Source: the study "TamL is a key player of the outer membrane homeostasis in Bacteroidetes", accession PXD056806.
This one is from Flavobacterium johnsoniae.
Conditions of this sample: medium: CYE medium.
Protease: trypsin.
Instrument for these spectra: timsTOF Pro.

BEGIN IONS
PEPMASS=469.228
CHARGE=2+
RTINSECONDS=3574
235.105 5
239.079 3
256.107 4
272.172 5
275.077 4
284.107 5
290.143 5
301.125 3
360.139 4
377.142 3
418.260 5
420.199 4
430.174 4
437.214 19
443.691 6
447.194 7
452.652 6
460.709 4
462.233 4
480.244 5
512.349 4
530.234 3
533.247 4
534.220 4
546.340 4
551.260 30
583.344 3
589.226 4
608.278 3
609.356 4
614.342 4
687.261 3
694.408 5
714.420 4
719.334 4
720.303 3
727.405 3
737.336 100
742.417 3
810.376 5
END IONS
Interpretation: SLWNFDR
Match probability: 99%
Mods: none
Intensity explained: 56%
Protein match: FAD:protein FMN transferase (SAMN05444388_1258, A0A1M5W805)
Residues: 102-108
Neutral mass: 936.441 Da
Labelled peaks: 290.143 y2; 437.214 y3; 460.709 prec-NH3 2+; 533.247 y4-H2O; 551.260 y4; 719.334 y5-H2O; 720.303 y5-NH3; 737.336 y5